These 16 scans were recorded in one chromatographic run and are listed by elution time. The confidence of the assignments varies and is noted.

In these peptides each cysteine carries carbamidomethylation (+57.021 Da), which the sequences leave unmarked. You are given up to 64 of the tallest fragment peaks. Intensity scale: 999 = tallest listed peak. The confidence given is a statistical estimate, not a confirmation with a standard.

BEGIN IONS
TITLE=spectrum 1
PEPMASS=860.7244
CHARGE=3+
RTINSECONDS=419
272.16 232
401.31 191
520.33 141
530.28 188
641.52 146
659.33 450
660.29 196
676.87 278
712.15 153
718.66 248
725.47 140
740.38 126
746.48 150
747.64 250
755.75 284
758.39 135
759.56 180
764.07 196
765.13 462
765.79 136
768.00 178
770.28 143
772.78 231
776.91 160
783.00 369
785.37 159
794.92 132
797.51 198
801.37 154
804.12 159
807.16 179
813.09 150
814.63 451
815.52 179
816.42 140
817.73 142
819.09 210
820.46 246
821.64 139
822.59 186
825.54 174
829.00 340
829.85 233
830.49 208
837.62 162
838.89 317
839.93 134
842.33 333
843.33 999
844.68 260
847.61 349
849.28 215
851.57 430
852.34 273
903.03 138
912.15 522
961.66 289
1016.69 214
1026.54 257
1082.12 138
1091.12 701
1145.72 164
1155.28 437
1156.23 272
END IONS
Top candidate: VTEGTIREEQEYEEEVEEEPR
Match confidence: probable
Formula: C107H166N28O46
Theoretical neutral mass: 2579.1511 Da
Neutral mass: 2579.151 Da
Peaks accounted for: b15++ (912.15); y5 (659.33); b19++ (1155.28); b13++ (783.00); b14++ (847.61); b16++ (961.66); b12++ (718.66); y2 (272.16); y5 iso1 (660.29); y3 (401.31); y4 (530.28); y6 (758.39); y6-H2O or b7-NH3 (740.38)

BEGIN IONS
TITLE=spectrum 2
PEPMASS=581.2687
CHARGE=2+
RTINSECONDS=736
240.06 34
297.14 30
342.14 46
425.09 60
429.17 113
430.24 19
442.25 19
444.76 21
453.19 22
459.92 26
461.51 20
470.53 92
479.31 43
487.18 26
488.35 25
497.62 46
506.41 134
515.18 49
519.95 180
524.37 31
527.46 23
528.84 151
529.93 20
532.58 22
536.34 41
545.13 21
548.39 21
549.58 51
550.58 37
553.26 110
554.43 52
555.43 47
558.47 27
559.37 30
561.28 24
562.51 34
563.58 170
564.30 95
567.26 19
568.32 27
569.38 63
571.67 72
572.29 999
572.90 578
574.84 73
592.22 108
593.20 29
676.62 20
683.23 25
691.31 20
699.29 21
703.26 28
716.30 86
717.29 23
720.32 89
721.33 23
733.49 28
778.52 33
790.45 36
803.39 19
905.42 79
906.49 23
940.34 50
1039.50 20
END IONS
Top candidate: QQGQQYSHVS
Match confidence: secure
Formula: C48H72N16O18
Theoretical neutral mass: 1160.5210 Da
Neutral mass: 1160.523 Da
Peaks accounted for: precursor-H2O++ (572.29); b9++ (528.84); y4 (429.17); b5-NH3 (553.26); y5 (592.22); y6 (720.32); b6-NH3 (716.30); y8 (905.42); b4-NH3 (425.09); b5-NH3 iso1 (554.43); b8-NH3 (940.34); y3 (342.14); b2-NH3 (240.06); b3-NH3 (297.14); y5 iso1 (593.20); y6-NH3 (703.26); b6-NH3 iso1 (717.29); y8 iso1 (906.49); y6 iso1 (721.33); y8++ (453.19); y4 iso1 (430.24); b4 (442.25)

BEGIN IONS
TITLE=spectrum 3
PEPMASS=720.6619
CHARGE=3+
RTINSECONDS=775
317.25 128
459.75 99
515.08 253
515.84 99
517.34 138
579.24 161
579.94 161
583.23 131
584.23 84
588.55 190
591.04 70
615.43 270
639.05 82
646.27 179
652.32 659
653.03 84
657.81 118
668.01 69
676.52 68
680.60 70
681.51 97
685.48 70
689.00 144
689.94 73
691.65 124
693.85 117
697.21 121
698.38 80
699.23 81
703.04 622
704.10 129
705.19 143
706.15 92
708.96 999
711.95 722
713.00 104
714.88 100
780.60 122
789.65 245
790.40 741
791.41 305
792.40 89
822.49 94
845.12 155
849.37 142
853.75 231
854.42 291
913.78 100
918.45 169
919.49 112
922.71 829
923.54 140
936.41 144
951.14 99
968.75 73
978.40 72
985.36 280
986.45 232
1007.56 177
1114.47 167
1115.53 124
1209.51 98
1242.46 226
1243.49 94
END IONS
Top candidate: STQHEESADEQKGSEAEGLK
Match confidence: secure
Formula: C86H138N26O39
Theoretical neutral mass: 2158.9614 Da
Neutral mass: 2158.964 Da
Peaks accounted for: y17++ or b17++ (922.71); y8 (790.40); y8 iso1 (791.41); b9 (985.36); y17+++ or b17+++ (615.43); y15++ (789.65); y16++ (853.75); b11 (1242.46); y11++ (588.55); y6 (646.27); b19++ (1007.56); y9 (918.45); b10 (1114.47); y5 (517.34); b5 (583.23); y3 (317.25); b10 iso1 (1115.53); y9 iso1 (919.49); b18++ (951.14); y9++ (459.75); y13++ (681.51); b11 iso1 (1243.49); b15++ (822.49)

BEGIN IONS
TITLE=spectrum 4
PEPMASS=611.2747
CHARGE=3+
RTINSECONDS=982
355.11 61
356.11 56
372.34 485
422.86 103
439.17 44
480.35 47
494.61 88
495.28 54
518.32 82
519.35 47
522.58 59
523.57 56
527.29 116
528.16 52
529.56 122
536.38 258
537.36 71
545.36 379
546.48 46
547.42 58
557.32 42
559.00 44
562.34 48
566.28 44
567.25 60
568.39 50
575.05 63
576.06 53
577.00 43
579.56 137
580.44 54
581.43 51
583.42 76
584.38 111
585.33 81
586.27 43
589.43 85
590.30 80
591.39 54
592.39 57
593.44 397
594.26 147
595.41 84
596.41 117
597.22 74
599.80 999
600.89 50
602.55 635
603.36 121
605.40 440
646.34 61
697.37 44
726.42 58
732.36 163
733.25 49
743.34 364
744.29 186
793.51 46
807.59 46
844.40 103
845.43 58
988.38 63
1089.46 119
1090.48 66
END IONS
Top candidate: IDDHTDYQTPQGENAK
Match confidence: probable
Formula: C76H114N22O31
Theoretical neutral mass: 1830.8020 Da
Neutral mass: 1830.802 Da
Peaks accounted for: y7++ (372.34); precursor-H2O+++ (605.40); b10++ (593.44); b9++ (545.36); y7 (743.34); b9-H2O++ (536.38); y7 iso1 (744.29); b9 (1089.46); y8 (844.40); y8++ (422.86); b8++ (494.61); y5 (518.32); b9 iso1 (1090.48); b8 (988.38); y6 (646.34); y8 iso1 (845.43); b6 (697.37)

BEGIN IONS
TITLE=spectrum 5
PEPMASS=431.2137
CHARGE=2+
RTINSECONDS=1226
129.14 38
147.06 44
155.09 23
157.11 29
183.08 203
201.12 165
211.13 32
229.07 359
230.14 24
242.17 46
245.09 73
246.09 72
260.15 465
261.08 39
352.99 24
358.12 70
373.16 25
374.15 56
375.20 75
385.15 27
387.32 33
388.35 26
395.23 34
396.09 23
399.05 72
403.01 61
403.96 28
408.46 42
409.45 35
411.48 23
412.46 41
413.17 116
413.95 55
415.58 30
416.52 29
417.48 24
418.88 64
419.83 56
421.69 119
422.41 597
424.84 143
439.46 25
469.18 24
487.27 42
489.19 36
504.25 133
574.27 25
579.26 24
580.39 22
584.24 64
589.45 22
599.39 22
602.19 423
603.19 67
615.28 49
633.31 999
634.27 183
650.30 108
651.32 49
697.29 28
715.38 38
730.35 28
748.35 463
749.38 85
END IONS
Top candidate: LDEEDLK
Match confidence: secure
Formula: C36H60N8O16
Theoretical neutral mass: 860.4127 Da
Neutral mass: 860.413 Da
Peaks accounted for: y5 (633.31); precursor-H2O++ (422.41); y2 (260.15); y6 (748.35); b5 (602.19); b2 (229.07); y5 iso1 (634.27); a2 (201.12); y4 (504.25); y6 iso1 (749.38); y3 (375.20); b5 iso1 (603.19); b5-H2O (584.24); y5-H2O (615.28); y2-H2O (242.17); y1 (147.06); b6 (715.38); b2-H2O (211.13); y6-H2O (730.35); b6-H2O (697.29); b4-H2O (469.18)

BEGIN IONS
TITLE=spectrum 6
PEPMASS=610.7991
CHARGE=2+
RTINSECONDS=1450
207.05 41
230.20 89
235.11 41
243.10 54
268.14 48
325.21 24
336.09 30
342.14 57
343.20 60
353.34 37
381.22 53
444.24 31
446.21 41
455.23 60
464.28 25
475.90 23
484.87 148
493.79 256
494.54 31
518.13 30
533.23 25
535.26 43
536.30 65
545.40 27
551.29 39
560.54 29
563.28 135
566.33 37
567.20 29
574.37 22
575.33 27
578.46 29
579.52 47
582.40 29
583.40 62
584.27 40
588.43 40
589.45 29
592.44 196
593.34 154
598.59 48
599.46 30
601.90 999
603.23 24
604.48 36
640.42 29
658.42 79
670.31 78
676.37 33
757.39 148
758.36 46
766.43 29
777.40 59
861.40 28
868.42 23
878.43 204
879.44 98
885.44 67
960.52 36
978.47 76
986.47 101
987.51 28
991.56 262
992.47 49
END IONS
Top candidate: SFTQSSQLVSH
Match confidence: secure
Formula: C52H81N15O19
Theoretical neutral mass: 1219.5833 Da
Neutral mass: 1219.584 Da
Peaks accounted for: precursor-H2O++ (601.90); y9++ (493.79); y7 (757.39); y9-H2O++ (484.87); y9 (986.47); b8 (879.44); y6 (670.31); b9 (978.47); y8 (885.44); y5 (583.40); y4 (455.23); y3 (342.14); y2 (243.10); y7 iso1 (758.36); a2 (207.05); b4-H2O (446.21); b2 (235.11); b5 (551.29); y5-NH3 (566.33); b9-H2O (960.52); b3 (336.09); b7 (766.43); y9 iso1 (987.51); b8-H2O (861.40); b4 (464.28); b5-H2O (533.23); y8-NH3 (868.42)

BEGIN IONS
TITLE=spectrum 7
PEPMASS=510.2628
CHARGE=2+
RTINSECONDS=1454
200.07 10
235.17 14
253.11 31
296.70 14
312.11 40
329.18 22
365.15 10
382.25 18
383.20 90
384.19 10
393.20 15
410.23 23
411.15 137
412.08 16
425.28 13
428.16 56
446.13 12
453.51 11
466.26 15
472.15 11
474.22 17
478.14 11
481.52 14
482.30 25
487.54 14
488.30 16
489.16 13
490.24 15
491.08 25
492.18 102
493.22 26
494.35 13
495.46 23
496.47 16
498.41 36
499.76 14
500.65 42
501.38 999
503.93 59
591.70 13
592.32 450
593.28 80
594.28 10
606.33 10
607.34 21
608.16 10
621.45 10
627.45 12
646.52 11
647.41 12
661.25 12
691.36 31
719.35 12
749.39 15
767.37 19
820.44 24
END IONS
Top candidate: QAEVPIEPH
Match confidence: secure
Formula: C45H70N12O15
Theoretical neutral mass: 1018.5084 Da
Neutral mass: 1018.511 Da
Peaks accounted for: precursor-H2O++ (501.38); y5 (592.32); b4-NH3 (411.15); y5 iso1 (593.28); b4 (428.16); b3-NH3 (312.11); y6 (691.36); y2 (253.11); y7 (820.44); b4-H2O (410.23); b3 (329.18); b4-NH3 iso1 (412.08)

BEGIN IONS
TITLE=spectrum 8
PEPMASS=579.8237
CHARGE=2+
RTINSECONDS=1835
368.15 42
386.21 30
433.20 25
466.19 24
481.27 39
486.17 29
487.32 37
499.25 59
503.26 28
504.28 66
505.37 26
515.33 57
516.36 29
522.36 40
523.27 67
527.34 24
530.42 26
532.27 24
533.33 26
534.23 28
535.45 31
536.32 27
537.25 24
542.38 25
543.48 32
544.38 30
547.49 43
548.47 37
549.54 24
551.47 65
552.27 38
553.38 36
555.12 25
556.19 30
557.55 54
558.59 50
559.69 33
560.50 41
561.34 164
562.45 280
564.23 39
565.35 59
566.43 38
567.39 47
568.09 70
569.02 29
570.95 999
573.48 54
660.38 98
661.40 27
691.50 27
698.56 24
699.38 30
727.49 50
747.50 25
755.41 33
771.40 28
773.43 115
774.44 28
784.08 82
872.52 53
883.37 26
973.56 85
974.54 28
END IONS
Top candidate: GQTVLPLTSDK
Match confidence: probable
Formula: C50H87N13O18
Theoretical neutral mass: 1157.6292 Da
Neutral mass: 1157.633 Da
Peaks accounted for: precursor-H2O++ (570.95); y7 (773.43); y6 (660.38); y9 (973.56); b5 (499.25); y8 (872.52); b4-H2O (368.15); b5-H2O (481.27); y7-H2O (755.41); b4 (386.21); y9 iso1 (974.54); y7 iso1 (774.44); y6 iso1 (661.40); b7-H2O (691.50); y4-NH3 (433.20)

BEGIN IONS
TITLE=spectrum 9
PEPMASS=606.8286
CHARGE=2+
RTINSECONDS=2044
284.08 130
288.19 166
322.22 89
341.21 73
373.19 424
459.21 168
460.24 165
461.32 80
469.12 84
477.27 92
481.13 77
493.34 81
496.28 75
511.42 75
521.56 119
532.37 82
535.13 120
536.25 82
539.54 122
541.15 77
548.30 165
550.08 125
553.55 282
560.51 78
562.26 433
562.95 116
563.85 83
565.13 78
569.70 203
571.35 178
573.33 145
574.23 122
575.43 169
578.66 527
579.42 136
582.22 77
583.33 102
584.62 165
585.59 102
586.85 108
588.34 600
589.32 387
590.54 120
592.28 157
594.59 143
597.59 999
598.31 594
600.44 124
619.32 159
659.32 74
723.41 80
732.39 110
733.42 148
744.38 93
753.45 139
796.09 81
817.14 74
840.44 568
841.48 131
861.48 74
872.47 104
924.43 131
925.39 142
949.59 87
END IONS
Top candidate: GLGLQRQSPWA
Match confidence: secure
Formula: C54H85N17O15
Theoretical neutral mass: 1211.6411 Da
Neutral mass: 1211.643 Da
Peaks accounted for: precursor-H2O++ (597.59); y5 (588.34); b8 (840.44); y10++ (578.66); b10++ (562.26); y3 (373.19); y4 (460.24); b7 (753.45); b8 iso1 (841.48); y7 (872.47); y6 (744.38); y8++ (493.34); b4 (341.21)

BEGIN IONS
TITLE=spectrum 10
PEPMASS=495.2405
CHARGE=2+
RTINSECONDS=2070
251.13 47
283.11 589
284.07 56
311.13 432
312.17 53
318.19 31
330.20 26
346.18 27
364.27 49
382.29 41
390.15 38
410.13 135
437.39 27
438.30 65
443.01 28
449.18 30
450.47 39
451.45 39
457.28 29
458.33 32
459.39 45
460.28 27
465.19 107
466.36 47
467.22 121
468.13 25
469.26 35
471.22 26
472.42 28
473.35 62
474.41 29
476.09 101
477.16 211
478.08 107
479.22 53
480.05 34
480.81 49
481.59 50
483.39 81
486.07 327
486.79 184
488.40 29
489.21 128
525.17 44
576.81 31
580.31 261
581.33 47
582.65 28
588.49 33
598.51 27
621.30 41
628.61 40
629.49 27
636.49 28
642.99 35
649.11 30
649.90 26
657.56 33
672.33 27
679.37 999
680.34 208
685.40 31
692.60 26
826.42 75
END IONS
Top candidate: YFVDFGNK
Match confidence: secure
Formula: C48H64N10O13
Theoretical neutral mass: 988.4654 Da
Neutral mass: 988.466 Da
Peaks accounted for: y6 (679.37); a2 (283.11); b2 (311.13); precursor-H2O++ (486.07); y5 (580.31); y6 iso1 (680.34); b3 (410.13); y4 (465.19); y5 iso1 (581.33); b4 (525.17); a3 (382.29); y3 (318.19); b5 (672.33)

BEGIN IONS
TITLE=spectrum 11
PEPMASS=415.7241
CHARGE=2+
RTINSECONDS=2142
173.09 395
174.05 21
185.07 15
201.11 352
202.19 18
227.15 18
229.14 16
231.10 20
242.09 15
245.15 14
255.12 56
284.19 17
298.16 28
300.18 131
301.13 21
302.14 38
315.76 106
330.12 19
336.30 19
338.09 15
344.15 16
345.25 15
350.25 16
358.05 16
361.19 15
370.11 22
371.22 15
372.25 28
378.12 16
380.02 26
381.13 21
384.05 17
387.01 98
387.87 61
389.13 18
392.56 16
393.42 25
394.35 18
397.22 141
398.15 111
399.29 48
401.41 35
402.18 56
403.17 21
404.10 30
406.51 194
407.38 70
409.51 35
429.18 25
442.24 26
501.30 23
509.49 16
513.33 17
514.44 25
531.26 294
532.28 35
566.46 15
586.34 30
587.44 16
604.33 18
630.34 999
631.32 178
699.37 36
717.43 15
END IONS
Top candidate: SLVEFVH
Match confidence: secure
Formula: C39H59N9O11
Theoretical neutral mass: 829.4334 Da
Neutral mass: 829.434 Da
Peaks accounted for: y5 (630.34); a2 (173.09); b2 (201.11); y4 (531.26); precursor-H2O++ (406.51); y5 iso1 (631.32); b3 (300.18); y5++ (315.76); y2 (255.12); y3 (402.18); y4 iso1 (532.28); y6++ (372.25); b4 (429.18); y3 iso1 (403.17)

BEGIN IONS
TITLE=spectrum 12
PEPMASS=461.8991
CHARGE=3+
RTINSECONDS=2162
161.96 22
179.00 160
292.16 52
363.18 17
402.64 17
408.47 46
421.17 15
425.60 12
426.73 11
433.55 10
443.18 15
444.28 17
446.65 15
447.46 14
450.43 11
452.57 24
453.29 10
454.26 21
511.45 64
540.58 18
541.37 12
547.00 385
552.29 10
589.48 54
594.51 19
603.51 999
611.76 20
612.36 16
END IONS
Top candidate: GHFNTTHLLALC
Match confidence: probable
Formula: C61H94N18O17S
Theoretical neutral mass: 1382.6765 Da
Neutral mass: 1382.675 Da
Peaks accounted for: b11++ (603.51); b10++ (547.00); y1 (179.00); b9++ (511.45); y5 (589.48); y2 (292.16)

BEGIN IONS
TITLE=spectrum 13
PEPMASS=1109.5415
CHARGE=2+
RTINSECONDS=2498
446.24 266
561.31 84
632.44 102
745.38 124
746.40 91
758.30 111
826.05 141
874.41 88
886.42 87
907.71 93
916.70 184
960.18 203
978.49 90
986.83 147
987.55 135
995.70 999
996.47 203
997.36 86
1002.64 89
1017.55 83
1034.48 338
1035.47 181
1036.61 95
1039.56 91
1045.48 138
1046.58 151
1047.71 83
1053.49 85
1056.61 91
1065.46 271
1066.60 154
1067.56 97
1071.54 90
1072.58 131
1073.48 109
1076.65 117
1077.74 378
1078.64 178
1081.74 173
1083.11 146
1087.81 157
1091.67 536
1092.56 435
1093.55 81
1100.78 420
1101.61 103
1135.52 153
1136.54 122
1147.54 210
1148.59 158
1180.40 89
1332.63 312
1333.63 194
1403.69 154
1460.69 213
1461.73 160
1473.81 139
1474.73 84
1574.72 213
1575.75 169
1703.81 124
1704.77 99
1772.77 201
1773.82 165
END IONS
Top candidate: LDASKENGAGQICELADALSR
Match confidence: secure
Formula: C90H152N28O35S
Theoretical neutral mass: 2217.0696 Da
Neutral mass: 2217.068 Da
Peaks accounted for: y19++ (995.70); precursor-H2O++ (1100.78); y9 (1034.48); y12 (1332.63); y4 (446.24); y14 (1460.69); y15 (1574.72); y10 (1147.54); y18++ (960.18); b17 (1772.77); y12 iso1 (1333.63); y17++ (916.70); y9 iso1 (1035.47); y15 iso1 (1575.75); b17 iso1 (1773.82); y14 iso1 (1461.73); y10 iso1 (1148.59); y13 (1403.69); y16 (1703.81); y7 (745.38); b7 (758.30); y6 (632.44); y16 iso1 (1704.77); b11 (1071.54); y8 (874.41); b9 (886.42); b11-H2O (1053.49); y5 (561.31)

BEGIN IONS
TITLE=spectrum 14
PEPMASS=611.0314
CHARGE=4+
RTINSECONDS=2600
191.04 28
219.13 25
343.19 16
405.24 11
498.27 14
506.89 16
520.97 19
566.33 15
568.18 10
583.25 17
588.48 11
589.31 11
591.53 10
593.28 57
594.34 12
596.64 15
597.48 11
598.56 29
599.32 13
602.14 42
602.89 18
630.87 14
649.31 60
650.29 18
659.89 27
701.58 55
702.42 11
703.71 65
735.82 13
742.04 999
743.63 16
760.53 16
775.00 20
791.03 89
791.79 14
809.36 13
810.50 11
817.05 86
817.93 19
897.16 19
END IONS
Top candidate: AFDMSHGFFPREPICPFEEK
Match confidence: secure
Formula: C112H157N27O31S2
Theoretical neutral mass: 2440.0980 Da
Neutral mass: 2440.096 Da
Peaks accounted for: y18+++ (742.04); y19+++ (791.03); b14++ (817.05); y5 (649.31); y11++ (701.58); b15+++ (598.56); a2 (191.04); y16+++ (659.89); b2 (219.13); y5 iso1 (650.29)

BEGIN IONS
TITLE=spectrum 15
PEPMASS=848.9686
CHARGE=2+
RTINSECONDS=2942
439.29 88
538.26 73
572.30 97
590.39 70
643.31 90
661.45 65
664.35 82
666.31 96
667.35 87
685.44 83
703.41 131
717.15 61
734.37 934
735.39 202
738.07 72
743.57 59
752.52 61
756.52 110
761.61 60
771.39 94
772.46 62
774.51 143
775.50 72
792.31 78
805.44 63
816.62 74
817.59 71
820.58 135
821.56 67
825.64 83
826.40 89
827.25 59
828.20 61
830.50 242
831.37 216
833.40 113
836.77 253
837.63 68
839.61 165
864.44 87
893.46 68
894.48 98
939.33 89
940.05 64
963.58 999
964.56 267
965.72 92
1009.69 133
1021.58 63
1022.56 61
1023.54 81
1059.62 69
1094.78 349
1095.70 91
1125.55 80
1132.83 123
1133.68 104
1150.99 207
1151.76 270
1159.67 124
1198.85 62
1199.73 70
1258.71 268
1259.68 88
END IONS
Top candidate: IALTHGASLVPVVSFGE
Match confidence: secure
Formula: C78H125N19O23
Theoretical neutral mass: 1695.9196 Da
Neutral mass: 1695.923 Da
Peaks accounted for: b10 (963.58); y7 (734.37); b13 (1258.71); b10 iso1 (964.56); y7 iso1 (735.39); b12 (1159.67); y8 (833.40); b13 iso1 (1259.68); y4 (439.29); b9 (864.44); b7 (664.35); y5 (538.26)

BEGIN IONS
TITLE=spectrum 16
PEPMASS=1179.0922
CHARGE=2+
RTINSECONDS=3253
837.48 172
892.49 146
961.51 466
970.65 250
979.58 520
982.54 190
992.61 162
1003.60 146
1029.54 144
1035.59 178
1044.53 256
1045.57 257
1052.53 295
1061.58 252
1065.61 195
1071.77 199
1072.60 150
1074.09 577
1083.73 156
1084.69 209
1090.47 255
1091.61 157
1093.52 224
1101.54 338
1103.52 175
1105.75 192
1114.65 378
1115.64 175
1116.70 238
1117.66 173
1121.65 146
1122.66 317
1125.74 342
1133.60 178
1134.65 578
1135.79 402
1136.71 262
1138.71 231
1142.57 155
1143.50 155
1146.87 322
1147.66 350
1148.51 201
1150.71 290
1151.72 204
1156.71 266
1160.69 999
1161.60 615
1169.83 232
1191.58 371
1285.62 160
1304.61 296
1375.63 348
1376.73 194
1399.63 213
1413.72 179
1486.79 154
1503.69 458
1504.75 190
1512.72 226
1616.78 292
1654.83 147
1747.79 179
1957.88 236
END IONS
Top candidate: NN[+0.9840]GLPLMIQALTESQNEELNK
Match confidence: uncertain
Runners-up: NNGLPLMIQALTESQNEELNK isolated at M+1, uncertain
Neutral mass: 2356.170 Da
Peaks accounted for for the leading candidate: y17++ (979.58); y8 (961.51); y13 (1503.69); y10 (1191.58); y12 (1375.63); y11 (1304.61); y14 (1616.78); y9 (1090.47); y17 (1957.88); y12 iso1 (1376.73); y13 iso1 (1504.75); b9 (982.54); y15 (1747.79); b10-H2O (1035.59); b8-NH3 (837.48); y9 iso1 (1091.61)

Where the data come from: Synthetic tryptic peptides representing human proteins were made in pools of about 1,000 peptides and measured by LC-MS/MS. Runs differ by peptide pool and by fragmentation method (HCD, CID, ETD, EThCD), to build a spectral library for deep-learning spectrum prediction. Conditions of this sample: run type: standard; material: synthetic tryptic peptide pool. The fragmentation method was CID, and the measurements were made on Orbitrap Fusion ETD. Fragment m/z values are accurate only to about 0.5. Source: synthetic peptides.